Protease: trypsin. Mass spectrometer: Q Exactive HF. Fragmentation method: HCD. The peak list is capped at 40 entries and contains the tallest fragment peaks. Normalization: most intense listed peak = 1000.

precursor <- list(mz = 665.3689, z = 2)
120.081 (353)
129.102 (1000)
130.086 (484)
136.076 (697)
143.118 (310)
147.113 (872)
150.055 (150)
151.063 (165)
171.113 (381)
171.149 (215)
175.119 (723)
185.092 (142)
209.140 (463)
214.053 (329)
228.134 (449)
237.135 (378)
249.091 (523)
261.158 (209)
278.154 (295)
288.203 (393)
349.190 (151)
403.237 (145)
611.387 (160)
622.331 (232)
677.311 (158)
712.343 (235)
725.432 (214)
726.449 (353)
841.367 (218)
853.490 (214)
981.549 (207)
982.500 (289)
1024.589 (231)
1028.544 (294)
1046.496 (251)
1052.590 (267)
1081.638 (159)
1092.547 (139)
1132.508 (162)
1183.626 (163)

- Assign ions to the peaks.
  [(147.113, "y1"), (278.154, "y2"), (349.190, "y3"), (611.387, "b5"), (725.432, "b6"), (853.490, "b7"), (981.549, "b8"), (1052.590, "b9"), (1183.626, "b10"), (129.102, "y1-H2O"), (130.086, "y1-NH3"), (1024.589, "a9")]

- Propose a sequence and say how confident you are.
  1) LRLEVNQQAMK, almost certain

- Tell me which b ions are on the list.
  b5, b6, b7, b8, b9 and b10.

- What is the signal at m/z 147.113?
  The ion observed at m/z 147.113 is y1. It represents the last residue (K), charge 1+.

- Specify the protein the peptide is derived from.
  Myosin-9 (MYH9, P14105), residues 1556 to 1566.

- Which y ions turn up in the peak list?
  y1, y2 and y3.